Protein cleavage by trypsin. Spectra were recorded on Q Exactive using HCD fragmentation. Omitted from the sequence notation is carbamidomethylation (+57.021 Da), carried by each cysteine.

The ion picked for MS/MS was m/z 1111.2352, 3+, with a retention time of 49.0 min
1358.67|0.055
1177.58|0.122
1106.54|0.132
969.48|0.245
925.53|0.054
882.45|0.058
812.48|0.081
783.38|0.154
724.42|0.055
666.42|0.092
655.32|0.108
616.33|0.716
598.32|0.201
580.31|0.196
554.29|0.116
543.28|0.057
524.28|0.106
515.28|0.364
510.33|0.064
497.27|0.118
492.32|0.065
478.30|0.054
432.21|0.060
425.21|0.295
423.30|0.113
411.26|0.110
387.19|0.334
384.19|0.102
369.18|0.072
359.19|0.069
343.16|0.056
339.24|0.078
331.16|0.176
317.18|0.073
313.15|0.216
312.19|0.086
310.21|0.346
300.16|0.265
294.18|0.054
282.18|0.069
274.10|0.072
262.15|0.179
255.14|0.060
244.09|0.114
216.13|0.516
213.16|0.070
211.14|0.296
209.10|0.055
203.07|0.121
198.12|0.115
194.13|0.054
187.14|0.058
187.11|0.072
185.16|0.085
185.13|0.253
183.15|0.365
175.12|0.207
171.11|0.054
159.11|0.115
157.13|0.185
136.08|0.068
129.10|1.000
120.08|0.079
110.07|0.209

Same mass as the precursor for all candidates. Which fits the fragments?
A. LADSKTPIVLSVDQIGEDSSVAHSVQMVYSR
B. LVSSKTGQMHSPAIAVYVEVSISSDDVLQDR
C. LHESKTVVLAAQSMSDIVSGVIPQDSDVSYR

A

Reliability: very high, 99%
Assigned peaks: 616.33: b6+; 216.13: SK internal; 183.15: PI-CO internal; 515.28: b5+; 310.21: PIV internal; 387.19: b4+; 211.14: PI internal; 425.21: y3+; 300.16: b3+; 185.13: b2+; 969.48: y8+; 313.15: DSK-H2O internal; 110.07: immonium H; 175.12: y1+; 598.32: b6-H2O+; 157.13: a2+; 262.15: y2+; 331.16: DSK internal; 783.38: y6+; 1106.54: y9+; 1177.58: y10+; 203.07: DS internal; 497.27: b5-H2O+; 159.11: SV-CO internal; 198.12: SK-H2O internal; 244.09: DQ internal; 423.30: PIVL internal; 411.26: TPIV internal; 655.32: y5+; 524.28: y4+; 312.19: TPI internal; 185.16: IV-CO internal; 317.18: SKT internal; 369.18: b4-H2O+; 187.11: SV internal; 274.10: ADS internal; 213.16: IV internal; 359.19: a4+; 136.08: immonium Y; 510.33: PIVLS internal; 432.21: DSKT internal; 882.45: y7+; 343.16: VDQ internal; 1358.67: y25++; 209.10: AH internal; 171.11: IG internal; 925.53: b9+; 294.18: TPI-H2O internal